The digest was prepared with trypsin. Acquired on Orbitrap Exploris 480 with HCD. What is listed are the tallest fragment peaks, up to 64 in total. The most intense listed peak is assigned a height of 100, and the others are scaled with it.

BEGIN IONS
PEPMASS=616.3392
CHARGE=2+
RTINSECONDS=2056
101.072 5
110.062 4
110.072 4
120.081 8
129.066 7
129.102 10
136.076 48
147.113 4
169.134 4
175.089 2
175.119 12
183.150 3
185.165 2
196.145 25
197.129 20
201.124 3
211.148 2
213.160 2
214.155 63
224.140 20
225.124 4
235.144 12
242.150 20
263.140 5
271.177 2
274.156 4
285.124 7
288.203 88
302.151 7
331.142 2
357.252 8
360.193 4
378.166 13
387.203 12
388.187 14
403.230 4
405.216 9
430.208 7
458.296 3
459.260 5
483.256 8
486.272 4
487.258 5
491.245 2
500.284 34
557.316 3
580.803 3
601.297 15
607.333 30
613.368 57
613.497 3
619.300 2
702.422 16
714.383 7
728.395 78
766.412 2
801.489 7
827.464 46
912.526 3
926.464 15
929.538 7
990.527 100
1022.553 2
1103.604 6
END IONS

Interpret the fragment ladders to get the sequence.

Precursor record: m/z 616.3392 | charge 2+ | neutral mass 1230.664 Da.

y series (read from the C-terminus; start 19.018, water plus a proton):
y1 175.119: +156.101 = R
y2 288.203: +113.084 = L/I
y3 403.230: +115.027 = D
y4 500.284: +97.054 = P
y5 613.368: +113.084 = L/I
y6 728.395: +115.027 = D
y7 827.464: +99.069 = V
y8 990.527: +163.063 = Y
y9 1103.604: +113.077 = L/I
MH+ - last y ion: 128.07 = Q

With a proton (1.007) as the starting point, the b ladder from the N-terminus reads:
b2 242.150: +241.143 = a gap consistent with L/I + Q
b3 405.216: +163.066 = Y

Peptide match QIYVDLPDIR; calc. mass 1230.661 Da. The mass differences alone cannot distinguish L from I.

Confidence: high
Fragment annotation:
- 175.12: y1
- 288.20: y2
- 403.23: y3
- 500.28: y4
- 613.37: y5
- 728.40: y6
- 827.46: y7
- 990.53: y8
- 1103.60: y9
- 242.15: b2
- 405.22: b3
- 271.18: y2-NH3
- 483.26: y4-NH3
- 224.14: b2-H2O
- 225.12: b2-NH3
- 387.20: b3-H2O
- 388.19: b3-NH3
- 486.27: b4-H2O
- 487.26: b4-NH3
- 601.30: b5-H2O
- 714.38: b6-H2O
- 926.46: b8-H2O
- 101.07: a1
- 214.16: a2
- 607.33: parent-H2O++
- 235.14: int YV-CO
- 263.14: int YV
- 378.17: int YVD
- 136.08: imm(Y)